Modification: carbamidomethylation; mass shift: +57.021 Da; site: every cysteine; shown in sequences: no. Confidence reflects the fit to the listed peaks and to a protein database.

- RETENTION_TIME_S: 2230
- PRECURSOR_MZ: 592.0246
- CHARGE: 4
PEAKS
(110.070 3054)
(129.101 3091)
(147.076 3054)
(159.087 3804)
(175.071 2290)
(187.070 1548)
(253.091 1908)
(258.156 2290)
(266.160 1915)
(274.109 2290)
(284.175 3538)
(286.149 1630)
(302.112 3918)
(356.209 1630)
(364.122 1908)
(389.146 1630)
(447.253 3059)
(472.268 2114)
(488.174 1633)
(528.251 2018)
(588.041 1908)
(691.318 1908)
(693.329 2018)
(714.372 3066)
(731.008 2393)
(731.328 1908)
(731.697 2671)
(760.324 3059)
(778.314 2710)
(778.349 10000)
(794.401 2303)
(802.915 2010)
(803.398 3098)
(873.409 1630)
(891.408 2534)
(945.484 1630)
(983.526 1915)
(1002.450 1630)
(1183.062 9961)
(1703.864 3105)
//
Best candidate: SSDADWVTEKLNQISYEDHK - 0.90
PTMs: none
Formula: C102H153N27O38
Monoisotopic mass: 2364.0870 Da
Precursor error: -7.5 ppm
Backbone bonds with an ion: 9 of 19
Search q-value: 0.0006
Measured neutral mass: 2364.069 Da
Fragment ions: 778.35 y6, 1183.06 parent^2, 284.18 y2, 1703.86 y14, 760.32 y6-H2O, 110.07 immonium H, 147.08 a2, 891.41 y7, 731.01 y18^3, 794.40 b14^2, 175.07 b2, 528.25 y4, 802.92 y13^2, 691.32 y5, 873.41 y7-H2O, 945.48 y15^2, 1002.45 y8-NH3

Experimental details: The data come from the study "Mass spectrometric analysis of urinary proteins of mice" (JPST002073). Sample species: Mus musculus. Experimental condition: material: urine. The digest was prepared with trypsin. What were the spectra measured on? TripleTOF 5600.